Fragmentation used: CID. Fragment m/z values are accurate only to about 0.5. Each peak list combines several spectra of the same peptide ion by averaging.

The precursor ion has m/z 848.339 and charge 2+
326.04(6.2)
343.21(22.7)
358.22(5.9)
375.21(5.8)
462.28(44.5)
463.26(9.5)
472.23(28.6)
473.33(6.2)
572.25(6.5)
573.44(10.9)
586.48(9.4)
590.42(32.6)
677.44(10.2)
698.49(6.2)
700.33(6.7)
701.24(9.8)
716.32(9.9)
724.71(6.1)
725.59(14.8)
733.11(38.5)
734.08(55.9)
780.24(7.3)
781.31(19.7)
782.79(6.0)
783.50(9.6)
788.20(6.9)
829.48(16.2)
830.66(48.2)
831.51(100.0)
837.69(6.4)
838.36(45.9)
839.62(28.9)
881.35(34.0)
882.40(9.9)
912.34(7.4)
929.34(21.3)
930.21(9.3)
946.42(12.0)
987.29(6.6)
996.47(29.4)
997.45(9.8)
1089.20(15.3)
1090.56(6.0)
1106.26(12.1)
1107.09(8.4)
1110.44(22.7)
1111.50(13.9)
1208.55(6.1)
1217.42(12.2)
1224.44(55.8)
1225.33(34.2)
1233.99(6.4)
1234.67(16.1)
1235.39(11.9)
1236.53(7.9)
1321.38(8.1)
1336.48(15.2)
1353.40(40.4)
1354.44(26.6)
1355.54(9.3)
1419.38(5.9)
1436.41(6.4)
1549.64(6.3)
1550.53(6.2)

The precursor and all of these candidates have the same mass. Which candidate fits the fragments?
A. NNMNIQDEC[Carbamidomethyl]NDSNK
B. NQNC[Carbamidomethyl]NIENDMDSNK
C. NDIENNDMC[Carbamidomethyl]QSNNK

Candidate C. Matched fragment ions of the b and y series: 5 for A, 4 for B and 19 for C.

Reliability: confident, 99%
Peak assignments: {"375.21": "y3", "462.28": "y4", "590.42": "y5", "881.35": "y7", "996.47": "y8", "1110.44": "y9", "1224.44": "y10", "1353.40": "y11", "677.44": "y11 2+", "734.08": "y12 2+", "343.21": "b3", "472.23": "b4", "700.33": "b6", "946.42": "b8", "1321.38": "b11", "1549.64": "b13", "358.22": "y3-NH3", "572.25": "y5-H2O", "1336.48": "y11-NH3", "326.04": "b3-NH3", "929.34": "b8-NH3", "1217.42": "b10-NH3", "839.62": "precursor-H2O 2+", "463.26": "y4 isotope", "473.33": "b4 isotope", "882.40": "y7 isotope", "930.21": "b8-NH3 isotope", "997.45": "y8 isotope", "1111.50": "y9 isotope", "1225.33": "y10 isotope", "1354.44": "y11 isotope", "1550.53": "b13 isotope"}